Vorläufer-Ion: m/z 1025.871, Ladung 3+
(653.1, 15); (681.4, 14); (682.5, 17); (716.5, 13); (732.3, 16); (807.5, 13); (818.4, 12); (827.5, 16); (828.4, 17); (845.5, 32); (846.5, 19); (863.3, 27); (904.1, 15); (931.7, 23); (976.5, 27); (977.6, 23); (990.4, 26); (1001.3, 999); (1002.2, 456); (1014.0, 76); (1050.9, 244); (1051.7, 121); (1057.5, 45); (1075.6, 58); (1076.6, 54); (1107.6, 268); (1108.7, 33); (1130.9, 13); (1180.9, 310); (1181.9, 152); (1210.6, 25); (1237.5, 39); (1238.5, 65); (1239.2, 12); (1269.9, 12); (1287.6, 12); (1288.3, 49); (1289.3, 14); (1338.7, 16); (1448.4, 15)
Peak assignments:
  1001.3 y17++
  1050.9 y18++
  1180.9 y20++
  1237.5 y21++
  863.3 b8+
  976.5 b9+
  1075.6 b10+
  845.5 b8-H2O+
  1057.5 b10-H2O+
  846.5 b8-H2O+ isotope
Leading candidate: LDDGTTLFLVPPSDFLTDVLQVTRQER
Estimated confidence: fairly high, 90%
Theoretical neutral mass: 3074.5924 Da | Share of listed intensity explained: 53% | Backbone bonds with an ion: 5 of 26 | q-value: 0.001 | Observed mass: 3074.591 Da | Order not shown by the fragments: L1-T6, P11-R27

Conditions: The analysed material came from Arabidopsis thaliana. Proteolysis: trypsin. Instrument | LTQ Orbitrap Velos. Low-resolution MS/MS; allow 0.5 m/z on fragment masses.